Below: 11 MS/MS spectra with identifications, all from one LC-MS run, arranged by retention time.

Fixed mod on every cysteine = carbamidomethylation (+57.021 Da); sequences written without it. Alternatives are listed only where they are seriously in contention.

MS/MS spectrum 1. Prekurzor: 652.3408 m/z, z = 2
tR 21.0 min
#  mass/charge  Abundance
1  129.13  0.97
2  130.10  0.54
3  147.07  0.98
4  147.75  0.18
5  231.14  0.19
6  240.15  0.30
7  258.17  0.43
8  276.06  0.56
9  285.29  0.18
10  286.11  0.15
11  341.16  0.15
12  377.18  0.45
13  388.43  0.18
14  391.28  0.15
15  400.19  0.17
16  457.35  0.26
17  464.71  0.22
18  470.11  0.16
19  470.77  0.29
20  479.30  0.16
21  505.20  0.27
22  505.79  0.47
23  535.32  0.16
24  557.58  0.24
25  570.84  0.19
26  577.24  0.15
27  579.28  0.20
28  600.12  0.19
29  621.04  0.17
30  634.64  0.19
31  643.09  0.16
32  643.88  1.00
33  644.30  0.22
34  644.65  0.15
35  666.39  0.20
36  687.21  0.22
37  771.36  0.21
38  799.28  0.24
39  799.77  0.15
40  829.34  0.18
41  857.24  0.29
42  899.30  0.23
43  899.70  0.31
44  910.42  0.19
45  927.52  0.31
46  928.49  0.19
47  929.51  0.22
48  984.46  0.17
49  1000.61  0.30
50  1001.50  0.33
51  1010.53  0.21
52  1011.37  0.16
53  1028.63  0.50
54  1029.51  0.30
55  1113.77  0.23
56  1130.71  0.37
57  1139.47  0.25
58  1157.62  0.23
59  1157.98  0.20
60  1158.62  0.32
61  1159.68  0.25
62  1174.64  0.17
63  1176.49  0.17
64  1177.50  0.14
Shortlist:
* RKWEQAGATEK [high, 99%]
Molecular formula: C56H90N18O18; Bonds covered: 6 of 10
Peak identities:
147.07  y1
276.06  y2
377.18  y3
505.20  y5
285.29  b2
600.12  b4
799.28  b6
927.52  b8
1028.63  b9
1157.62  b10
687.21  y7-NH3
910.42  b8-NH3
1010.53  b9-H2O
1139.47  b10-H2O
129.13  a1
928.49  b8 M+1
1011.37  b9-H2O M+1
1029.51  b9 M+1

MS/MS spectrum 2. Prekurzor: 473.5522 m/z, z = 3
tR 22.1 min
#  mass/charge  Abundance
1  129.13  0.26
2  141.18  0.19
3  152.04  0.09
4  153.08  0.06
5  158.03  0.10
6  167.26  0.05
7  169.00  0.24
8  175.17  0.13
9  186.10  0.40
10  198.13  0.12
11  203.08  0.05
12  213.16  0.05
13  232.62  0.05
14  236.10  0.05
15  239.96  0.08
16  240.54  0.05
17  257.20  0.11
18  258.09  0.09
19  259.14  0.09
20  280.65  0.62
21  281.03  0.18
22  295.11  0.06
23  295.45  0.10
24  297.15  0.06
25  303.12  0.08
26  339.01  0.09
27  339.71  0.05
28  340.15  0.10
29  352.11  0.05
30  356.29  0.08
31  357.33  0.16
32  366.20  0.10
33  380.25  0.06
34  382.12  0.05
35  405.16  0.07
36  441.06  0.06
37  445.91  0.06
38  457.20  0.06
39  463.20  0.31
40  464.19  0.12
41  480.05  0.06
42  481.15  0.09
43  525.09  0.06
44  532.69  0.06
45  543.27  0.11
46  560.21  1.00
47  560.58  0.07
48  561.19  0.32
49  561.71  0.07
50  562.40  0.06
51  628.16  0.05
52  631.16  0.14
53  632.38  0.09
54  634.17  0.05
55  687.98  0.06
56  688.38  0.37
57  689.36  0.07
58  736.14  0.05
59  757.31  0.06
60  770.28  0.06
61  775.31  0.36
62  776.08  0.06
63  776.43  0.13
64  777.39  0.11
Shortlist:
* GQAGTTQSGAPCQR [high, 99%]
Molecular formula: C54H91N21O22S; Bonds covered: 9 of 13
Peak identities:
175.17  y1
303.12  y2
152.04  y2++
463.20  y3
560.21  y4
280.65  y4++
631.16  y5
688.38  y6
775.31  y7
186.10  b2
257.20  b3
366.20  b8++
543.27  y4-NH3
169.00  b2-NH3
297.15  b4-NH3
357.33  b8-H2O++
158.03  a2 or y1-NH3
464.19  y3 M+1
689.36  y6 M+1

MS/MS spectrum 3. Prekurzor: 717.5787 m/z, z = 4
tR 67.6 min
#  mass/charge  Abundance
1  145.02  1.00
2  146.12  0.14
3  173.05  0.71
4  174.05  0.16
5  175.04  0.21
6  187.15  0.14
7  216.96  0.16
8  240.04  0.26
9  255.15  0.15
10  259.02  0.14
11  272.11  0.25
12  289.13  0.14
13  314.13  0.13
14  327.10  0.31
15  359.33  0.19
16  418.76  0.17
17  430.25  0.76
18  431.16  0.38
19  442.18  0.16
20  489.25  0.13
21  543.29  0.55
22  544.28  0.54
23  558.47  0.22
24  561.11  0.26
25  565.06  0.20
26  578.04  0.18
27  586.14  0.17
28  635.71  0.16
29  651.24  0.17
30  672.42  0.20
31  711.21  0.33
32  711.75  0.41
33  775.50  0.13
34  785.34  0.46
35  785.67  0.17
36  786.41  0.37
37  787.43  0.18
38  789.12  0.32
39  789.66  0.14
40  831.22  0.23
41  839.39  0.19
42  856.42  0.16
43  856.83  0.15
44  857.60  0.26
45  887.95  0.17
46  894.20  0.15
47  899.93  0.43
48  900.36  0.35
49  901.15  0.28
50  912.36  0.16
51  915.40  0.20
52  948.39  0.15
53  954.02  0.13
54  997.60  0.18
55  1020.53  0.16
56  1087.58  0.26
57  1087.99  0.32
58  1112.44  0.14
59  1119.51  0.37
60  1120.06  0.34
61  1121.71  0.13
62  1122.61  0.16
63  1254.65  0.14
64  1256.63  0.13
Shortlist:
* TADSEKPFEDAQEM[Oxidation]CKQAGGQLASPR [fairly high, 90%]
Molecular formula: C117H187N35O45S2; Bonds covered: 8 of 25
Peak identities:
175.04  y1
272.11  y2
430.25  y4
543.29  y5
785.34  y8
856.42  y9
1112.44  y11
173.05  b2
255.15  y2-NH3
997.60  b17-H2O++
145.02  a2
839.39  y9-NH3 or y15++

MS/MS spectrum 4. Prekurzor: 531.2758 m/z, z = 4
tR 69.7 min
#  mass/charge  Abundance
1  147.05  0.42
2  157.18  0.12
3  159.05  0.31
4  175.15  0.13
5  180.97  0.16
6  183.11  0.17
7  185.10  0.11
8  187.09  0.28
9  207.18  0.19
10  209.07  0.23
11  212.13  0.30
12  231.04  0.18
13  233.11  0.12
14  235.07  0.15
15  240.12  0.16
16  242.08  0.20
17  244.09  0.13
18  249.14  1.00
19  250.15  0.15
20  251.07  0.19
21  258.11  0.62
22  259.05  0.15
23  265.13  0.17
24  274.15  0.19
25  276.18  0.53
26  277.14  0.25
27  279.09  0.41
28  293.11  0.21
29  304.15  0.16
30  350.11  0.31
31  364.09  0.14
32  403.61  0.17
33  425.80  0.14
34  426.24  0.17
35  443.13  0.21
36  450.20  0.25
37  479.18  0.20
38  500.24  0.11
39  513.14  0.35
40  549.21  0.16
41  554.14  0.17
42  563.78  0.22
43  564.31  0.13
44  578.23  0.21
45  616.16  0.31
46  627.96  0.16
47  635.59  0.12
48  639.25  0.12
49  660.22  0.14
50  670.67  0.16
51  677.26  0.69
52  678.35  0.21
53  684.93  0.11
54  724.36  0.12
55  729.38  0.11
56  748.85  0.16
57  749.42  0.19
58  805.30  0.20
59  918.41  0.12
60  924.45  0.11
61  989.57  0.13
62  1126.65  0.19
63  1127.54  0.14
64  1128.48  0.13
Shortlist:
* LYDAYELKHALKGAGTDEK [high, 99%]
Molecular formula: C95H148N24O31; Bonds covered: 11 of 18
Peak identities:
147.05  y1
276.18  y2
549.21  y5
677.26  y7
805.30  y8
918.41  y9
989.57  y10
1126.65  y11
563.78  y11++
627.96  y12++
748.85  y14++
616.16  y17+++
924.45  b17++
258.11  y2-H2O
660.22  y7-NH3
249.14  a2
364.09  a3
678.35  y7 M+1
1127.54  y11 M+1

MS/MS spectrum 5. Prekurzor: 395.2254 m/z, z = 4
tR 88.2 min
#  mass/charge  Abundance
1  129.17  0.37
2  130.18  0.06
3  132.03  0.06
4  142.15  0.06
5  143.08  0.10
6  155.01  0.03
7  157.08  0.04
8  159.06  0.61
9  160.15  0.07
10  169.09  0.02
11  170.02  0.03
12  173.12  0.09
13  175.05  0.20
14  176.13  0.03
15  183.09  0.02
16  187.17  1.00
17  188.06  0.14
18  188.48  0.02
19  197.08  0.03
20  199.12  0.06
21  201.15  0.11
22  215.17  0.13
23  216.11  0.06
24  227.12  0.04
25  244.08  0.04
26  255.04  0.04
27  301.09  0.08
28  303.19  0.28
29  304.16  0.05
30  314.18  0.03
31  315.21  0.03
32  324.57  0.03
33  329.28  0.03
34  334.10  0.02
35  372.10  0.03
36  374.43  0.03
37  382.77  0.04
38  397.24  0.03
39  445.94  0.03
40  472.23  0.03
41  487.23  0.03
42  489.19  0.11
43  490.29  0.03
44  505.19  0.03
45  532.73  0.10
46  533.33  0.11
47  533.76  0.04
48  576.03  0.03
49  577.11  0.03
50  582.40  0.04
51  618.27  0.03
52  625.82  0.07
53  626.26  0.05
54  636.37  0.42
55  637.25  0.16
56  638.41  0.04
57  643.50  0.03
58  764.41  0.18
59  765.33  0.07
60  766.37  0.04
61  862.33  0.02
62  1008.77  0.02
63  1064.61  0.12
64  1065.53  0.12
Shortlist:
* TLLSVGGWKFGEKR [high, 99%]
Molecular formula: C73H116N20O19; Bonds covered: 9 of 13
Peak identities:
175.05  y1
303.19  y2
489.19  y4
636.37  y5
764.41  y6
1064.61  y9
532.73  y9++
582.40  y10++
625.82  y11++
215.17  b2
157.08  y1-H2O
618.27  y5-H2O
197.08  b2-H2O
397.24  b4-H2O
187.17  a2
159.06  imm(W)
490.29  y4 M+1
637.25  y5 M+1
765.33  y6 M+1

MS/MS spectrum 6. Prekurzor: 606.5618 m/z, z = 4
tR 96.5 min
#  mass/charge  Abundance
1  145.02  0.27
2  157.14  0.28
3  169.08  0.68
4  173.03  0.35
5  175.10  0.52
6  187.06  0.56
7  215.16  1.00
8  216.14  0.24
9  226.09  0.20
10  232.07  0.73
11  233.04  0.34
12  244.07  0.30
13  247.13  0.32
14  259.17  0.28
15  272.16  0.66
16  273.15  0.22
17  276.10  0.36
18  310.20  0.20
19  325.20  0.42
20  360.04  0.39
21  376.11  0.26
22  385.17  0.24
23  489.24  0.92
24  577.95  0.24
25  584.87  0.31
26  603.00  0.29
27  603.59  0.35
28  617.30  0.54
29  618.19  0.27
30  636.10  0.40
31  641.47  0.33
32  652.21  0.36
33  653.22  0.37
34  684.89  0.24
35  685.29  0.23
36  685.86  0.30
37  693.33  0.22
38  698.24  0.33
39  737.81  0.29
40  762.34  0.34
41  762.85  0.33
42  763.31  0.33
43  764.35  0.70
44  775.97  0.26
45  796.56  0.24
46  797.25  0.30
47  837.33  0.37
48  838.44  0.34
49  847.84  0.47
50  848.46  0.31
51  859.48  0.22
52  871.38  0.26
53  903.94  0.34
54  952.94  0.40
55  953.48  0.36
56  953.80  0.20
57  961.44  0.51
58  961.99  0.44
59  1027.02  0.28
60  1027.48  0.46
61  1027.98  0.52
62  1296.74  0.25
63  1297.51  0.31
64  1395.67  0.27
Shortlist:
* VDGVMDLGIKVESNEGKNYVTR [high, 99%]
Molecular formula: C103H171N29O36S; Bonds covered: 13 of 21
Peak identities:
175.10  y1
276.10  y2
652.21  y5
837.33  y7
1296.74  y11
1395.67  y12
698.24  y12++
762.34  y13++
847.84  y15++
903.94  y16++
603.00  y16+++
961.44  y17++
641.47  y17+++
1027.48  y18++
685.29  y18+++
215.16  b2
272.16  b3
617.30  b6
157.14  y1-H2O
259.17  y2-NH3
187.06  a2
244.07  a3
618.19  b6 M+1

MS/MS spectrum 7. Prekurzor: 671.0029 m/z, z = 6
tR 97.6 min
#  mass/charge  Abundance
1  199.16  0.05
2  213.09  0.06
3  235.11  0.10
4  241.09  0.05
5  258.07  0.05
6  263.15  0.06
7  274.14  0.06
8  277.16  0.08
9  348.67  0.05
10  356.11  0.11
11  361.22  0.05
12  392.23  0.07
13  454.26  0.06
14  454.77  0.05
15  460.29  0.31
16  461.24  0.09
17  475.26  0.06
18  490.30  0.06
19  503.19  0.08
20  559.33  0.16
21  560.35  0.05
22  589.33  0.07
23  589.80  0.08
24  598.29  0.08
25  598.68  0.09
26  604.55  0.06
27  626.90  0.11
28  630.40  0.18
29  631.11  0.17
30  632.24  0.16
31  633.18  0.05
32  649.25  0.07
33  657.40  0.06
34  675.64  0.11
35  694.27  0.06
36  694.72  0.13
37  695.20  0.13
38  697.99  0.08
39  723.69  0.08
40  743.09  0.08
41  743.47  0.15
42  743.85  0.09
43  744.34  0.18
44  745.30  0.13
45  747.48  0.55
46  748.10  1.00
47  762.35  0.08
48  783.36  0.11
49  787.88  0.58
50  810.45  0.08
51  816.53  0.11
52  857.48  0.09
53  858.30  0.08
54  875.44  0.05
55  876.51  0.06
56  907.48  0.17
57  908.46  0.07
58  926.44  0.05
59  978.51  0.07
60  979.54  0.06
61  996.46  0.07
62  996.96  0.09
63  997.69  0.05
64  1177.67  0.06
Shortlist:
* QEDFELLCPDGTRKPVKDFASCHLAQAPNHVVVSR [fairly high, 90%]
Molecular formula: C174H274N52O54S2; Bonds covered: 13 of 34
Peak identities:
361.22  y3
460.29  y4
559.33  y5
348.67  y6++
810.45  y7
907.48  y8
454.26  y8++
978.51  y9
1177.67  y11
589.33  y11++
258.07  b2
649.25  b5
762.35  b6
875.44  b7
783.36  b20+++
241.09  b2-NH3
356.11  b3-NH3
503.19  b4-NH3
631.11  b5-H2O
744.34  b6-H2O
857.48  b7-H2O
461.24  y4 M+1
560.35  y5 M+1
908.46  y8 M+1

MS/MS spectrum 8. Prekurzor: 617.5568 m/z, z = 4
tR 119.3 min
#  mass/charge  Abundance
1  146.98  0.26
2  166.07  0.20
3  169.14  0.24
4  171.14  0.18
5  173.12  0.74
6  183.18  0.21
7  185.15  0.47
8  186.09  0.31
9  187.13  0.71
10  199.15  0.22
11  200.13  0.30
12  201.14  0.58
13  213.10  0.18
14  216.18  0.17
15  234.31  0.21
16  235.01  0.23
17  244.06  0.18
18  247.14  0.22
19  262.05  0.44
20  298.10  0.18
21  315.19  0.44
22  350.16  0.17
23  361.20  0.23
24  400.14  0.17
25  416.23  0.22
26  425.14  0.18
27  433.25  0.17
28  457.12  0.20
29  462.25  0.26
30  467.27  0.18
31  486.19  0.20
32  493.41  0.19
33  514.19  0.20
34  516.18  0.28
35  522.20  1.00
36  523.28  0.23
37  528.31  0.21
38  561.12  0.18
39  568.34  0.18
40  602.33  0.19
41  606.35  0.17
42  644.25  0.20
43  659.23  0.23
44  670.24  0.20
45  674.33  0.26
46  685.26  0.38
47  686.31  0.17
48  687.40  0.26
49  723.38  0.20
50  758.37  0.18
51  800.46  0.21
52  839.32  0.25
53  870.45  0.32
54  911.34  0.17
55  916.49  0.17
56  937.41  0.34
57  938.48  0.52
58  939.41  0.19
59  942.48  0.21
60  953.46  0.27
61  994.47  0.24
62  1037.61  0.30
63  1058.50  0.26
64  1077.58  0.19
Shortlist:
* SLNFVLSANMHGGAVVANYPYDK [high, 99%]
Molecular formula: C111H167N29O33S; Bonds covered: 13 of 22
Peak identities:
146.98  y1
262.05  y2
425.14  y3
213.10  y3++
522.20  y4
685.26  y5
400.14  y6++
870.45  y7
201.14  b2
315.19  b3
462.25  b4
561.12  b5
674.33  b6
1077.58  b10
244.06  y2-H2O
298.10  b3-NH3
173.12  a2
523.28  y4 M+1
686.31  y5 M+1

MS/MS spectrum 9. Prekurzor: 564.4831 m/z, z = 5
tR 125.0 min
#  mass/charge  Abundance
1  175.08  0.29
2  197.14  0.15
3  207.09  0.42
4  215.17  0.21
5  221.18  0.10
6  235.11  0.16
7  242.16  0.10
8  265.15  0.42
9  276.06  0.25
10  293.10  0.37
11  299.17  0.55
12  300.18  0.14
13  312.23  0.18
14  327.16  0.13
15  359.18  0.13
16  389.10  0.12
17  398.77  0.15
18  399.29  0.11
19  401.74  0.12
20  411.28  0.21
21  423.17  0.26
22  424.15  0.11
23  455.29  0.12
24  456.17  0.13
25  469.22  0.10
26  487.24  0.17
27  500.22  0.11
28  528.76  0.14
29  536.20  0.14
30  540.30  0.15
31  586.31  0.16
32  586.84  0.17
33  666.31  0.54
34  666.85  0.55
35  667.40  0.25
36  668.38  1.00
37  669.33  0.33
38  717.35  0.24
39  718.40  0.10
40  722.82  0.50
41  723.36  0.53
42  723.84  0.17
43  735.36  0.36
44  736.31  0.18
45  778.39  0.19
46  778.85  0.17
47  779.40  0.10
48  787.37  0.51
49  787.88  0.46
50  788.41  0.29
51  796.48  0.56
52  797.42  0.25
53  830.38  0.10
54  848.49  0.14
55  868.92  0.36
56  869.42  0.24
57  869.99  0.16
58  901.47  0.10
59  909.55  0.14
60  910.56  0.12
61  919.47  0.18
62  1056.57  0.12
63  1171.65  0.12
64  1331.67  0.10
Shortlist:
* FTKEAGTLAYYEICDFLKGAEVHR [high, 99%]
Molecular formula: C128H192N32O38S; Bonds covered: 16 of 23
Peak identities:
175.08  y1
312.23  y2
411.28  y3
540.30  y4
668.38  y6
796.48  y7
398.77  y7++
909.55  y8
455.29  y8++
1056.57  y9
1171.65  y10
586.31  y10++
1331.67  y11
666.31  y11++
723.36  y12++
787.37  y13++
868.92  y14++
735.36  b7
848.49  b8
919.47  b9
717.35  b7-H2O
901.47  b9-H2O
221.18  a2
359.18  b3-H2O or b7-H2O++
778.39  y13-H2O++ or y7-H2O
669.33  y6 M+1
736.31  b7 M+1
797.42  y7 M+1

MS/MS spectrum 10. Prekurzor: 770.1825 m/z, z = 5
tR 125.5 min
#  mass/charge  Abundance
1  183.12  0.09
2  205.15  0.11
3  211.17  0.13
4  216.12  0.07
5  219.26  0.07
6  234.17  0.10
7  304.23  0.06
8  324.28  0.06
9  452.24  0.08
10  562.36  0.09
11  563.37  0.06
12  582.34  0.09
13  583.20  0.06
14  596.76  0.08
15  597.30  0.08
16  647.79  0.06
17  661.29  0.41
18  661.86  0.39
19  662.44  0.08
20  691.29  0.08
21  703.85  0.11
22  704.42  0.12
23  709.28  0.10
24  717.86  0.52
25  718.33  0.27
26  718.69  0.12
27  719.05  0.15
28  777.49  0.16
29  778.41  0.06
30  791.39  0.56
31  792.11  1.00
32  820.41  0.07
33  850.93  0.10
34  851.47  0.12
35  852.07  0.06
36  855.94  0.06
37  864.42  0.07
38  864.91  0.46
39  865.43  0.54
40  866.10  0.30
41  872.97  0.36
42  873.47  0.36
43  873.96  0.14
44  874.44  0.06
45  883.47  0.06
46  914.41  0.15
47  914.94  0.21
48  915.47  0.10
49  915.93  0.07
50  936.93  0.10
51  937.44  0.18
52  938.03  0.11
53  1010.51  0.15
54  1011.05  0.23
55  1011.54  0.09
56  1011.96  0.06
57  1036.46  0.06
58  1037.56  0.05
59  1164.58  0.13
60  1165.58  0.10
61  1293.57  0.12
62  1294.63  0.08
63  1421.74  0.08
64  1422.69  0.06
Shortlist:
* RPQTVEGDHGDEIFFVFGAPLLKEGASEEETNLSK [high, 99%]
Molecular formula: C170H260N44O58; Bonds covered: 18 of 34
Peak identities:
234.17  y2
562.36  y5
691.29  y6
820.41  y7
1036.46  y9
1164.58  y11
1293.57  y12
1421.74  y13
872.97  y16++
936.93  y18++
1010.51  y19++
582.34  b5
883.47  b8
596.76  b11++
661.29  b12++
717.86  b13++
791.39  b14++
864.91  b15++
914.94  b16++
938.03  b26+++
216.12  y2-H2O
1165.58  y11 M+1
1294.63  y12 M+1
1422.69  y13 M+1

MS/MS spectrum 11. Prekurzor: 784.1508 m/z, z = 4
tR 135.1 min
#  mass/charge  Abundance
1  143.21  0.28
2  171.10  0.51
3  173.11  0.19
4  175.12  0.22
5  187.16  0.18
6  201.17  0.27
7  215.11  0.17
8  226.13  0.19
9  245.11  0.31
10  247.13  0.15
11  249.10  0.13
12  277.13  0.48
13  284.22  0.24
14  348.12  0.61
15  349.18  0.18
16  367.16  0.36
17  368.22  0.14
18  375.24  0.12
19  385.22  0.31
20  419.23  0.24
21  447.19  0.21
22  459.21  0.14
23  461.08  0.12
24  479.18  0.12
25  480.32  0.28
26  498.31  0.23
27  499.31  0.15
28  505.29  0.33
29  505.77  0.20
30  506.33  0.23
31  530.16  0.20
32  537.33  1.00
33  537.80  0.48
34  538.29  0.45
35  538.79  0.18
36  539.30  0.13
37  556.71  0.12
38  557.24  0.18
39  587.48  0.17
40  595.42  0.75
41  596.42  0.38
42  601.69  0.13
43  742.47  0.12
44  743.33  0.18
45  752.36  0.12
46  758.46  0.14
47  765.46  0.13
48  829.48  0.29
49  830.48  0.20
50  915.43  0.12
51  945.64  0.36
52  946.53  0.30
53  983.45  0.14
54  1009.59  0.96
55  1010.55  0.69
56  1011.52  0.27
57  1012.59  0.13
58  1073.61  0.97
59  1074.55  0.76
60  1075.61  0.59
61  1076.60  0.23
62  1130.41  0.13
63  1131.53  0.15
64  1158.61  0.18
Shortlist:
* AVLTIDETGTEAAAATVFEAVPM[Oxidation]SM[Oxidation]PPILR [fairly high, 90%]
Molecular formula: C137H225N33O46S2; Bonds covered: 10 of 29
Peak identities:
175.12  y1
201.17  y3++
595.42  y5
742.47  y6
829.48  y7
1073.61  y9
537.33  y9++
171.10  b2
284.22  b3
385.22  b4
758.46  b16++
983.45  b10-H2O
480.32  b5-H2O or y4-H2O
498.31  y4 or b5
596.42  y5 M+1
830.48  y7 M+1
1074.55  y9 M+1

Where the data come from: The biological source of the sample is Mus musculus. Protease for the digest: trypsin. Expect fragment mass errors of up to 0.5 m/z.